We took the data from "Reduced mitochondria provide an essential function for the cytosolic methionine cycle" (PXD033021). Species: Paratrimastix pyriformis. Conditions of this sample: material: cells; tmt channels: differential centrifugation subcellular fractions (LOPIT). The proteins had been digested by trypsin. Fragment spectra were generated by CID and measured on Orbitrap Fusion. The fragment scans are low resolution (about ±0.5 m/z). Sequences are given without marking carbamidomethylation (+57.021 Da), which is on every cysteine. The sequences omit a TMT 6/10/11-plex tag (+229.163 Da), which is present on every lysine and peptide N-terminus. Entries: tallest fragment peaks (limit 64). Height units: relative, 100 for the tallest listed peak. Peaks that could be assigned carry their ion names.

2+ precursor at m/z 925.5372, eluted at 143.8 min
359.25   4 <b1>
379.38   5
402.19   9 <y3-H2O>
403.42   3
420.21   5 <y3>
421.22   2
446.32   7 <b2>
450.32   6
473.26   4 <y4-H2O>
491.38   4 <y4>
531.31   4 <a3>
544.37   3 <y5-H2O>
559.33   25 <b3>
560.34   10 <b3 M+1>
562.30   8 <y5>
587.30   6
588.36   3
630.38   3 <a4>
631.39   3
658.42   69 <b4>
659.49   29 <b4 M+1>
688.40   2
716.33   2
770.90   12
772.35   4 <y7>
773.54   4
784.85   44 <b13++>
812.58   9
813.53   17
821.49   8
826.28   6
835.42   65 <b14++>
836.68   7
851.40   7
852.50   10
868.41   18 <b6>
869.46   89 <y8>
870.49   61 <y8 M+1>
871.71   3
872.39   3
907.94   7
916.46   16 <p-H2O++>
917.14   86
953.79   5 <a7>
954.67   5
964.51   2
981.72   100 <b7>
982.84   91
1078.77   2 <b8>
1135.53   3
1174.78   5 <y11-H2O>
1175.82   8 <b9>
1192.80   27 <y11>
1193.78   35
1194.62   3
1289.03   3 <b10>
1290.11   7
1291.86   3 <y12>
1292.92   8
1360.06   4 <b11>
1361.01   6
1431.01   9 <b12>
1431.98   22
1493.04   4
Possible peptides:
* ESIVPLLPPIAAHTY [firm]
Elemental formula: C85[13C]4H141N18[15N]O23
Matched intensity: 62%
From protein: Nudix hydrolase domain-containing protein (PAPYR_6204, A0ABQ8UFN4)
Position in protein: 200-214